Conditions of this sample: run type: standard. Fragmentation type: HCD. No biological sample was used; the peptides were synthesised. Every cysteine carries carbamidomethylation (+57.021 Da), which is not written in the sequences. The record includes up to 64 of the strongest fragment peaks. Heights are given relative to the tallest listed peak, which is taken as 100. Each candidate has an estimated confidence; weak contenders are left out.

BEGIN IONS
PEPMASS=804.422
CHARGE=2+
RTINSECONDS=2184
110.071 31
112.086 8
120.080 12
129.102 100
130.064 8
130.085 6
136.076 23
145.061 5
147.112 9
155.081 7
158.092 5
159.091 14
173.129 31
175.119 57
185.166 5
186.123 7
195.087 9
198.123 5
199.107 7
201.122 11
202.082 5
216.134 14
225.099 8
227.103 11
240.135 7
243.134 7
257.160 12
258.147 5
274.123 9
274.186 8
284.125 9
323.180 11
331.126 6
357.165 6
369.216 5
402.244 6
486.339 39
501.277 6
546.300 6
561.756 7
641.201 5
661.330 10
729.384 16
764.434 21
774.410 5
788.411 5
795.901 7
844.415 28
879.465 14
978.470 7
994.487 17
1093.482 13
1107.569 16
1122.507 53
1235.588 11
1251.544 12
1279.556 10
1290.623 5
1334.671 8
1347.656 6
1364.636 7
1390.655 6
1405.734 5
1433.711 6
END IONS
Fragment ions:
y1 175.119
y2 274.186
y4 486.339
y6 764.434
y7 879.465
y8 994.487
y9 1107.569
b2 201.122
b3 258.147
b5 501.277
b7 729.384
b8 844.415
b10 1122.507
b10^2 561.756
b11 1235.588
b12 1334.671
b13 1433.711
y1-17 158.092
y2-17 257.160
b3-18 240.135
a2 173.129
a13 1405.734
p-17^2 795.901
int. GS 145.061
imm R-17 112.086
imm Y 136.076
Proposed peptide: SLGSRIDDYDIVVR [99%]
Mods: none; Molecular formula: C69H114N20O24; Calculated monoisotopic mass: 1606.8315 Da; Share of listed intensity explained: 51%; Bonds covered: 10 of 13; Observed mass: 1606.829 Da; Residues the ladder does not order: S1-L2, S4-R5, Y9-D10